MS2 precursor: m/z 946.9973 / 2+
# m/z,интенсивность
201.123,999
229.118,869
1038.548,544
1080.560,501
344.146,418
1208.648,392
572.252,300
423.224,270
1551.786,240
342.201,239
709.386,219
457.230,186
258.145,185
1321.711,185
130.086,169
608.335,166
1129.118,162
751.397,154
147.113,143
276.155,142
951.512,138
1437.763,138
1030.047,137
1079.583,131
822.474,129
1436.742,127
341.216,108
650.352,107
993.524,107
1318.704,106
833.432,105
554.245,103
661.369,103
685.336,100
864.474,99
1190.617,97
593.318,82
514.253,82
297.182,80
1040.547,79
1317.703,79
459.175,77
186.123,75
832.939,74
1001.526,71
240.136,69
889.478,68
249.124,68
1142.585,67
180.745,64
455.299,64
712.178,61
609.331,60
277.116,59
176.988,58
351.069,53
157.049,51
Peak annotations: [(201.123, "a2+"), (229.118, "b2+"), (1080.560, "y9+"), (344.146, "LDD internal"), (1208.648, "y10+"), (572.252, "b5+"), (423.224, "y3+"), (1551.786, "y13+"), (342.201, "b3+"), (457.230, "b4+"), (258.145, "y2-H2O+"), (1321.711, "y11+"), (130.086, "y1-NH3+"), (751.397, "y6+"), (147.113, "y1+"), (276.155, "y2+"), (1436.742, "y12+"), (650.352, "y5+"), (993.524, "y8+"), (554.245, "b5-H2O+"), (661.369, "y11++"), (685.336, "b6+"), (864.474, "y7+"), (593.318, "y4+"), (832.939, "y14++"), (889.478, "y15++"), (249.124, "FE-CO internal"), (1142.585, "b10+"), (277.116, "FE internal")]
Proposed sequence: DLLDDLKSELTGK[Acetyl]FEK [50%]; DLLDDLK[Acetyl]SELTGKFEK [50%]
Localization is not certain.
Species: Homo sapiens
Observed mass: 1891.980 Da

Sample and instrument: Origin (species): Homo sapiens. Conditions of this sample: strain: SGBS; material: differentiating adipocytes (cells); treatment: adipogenic differentiation; extract: acetyl-lysine immunoaffinity enriched peptides. The proteins were cleaved with trypsin. Data were collected on Q Exactive HF.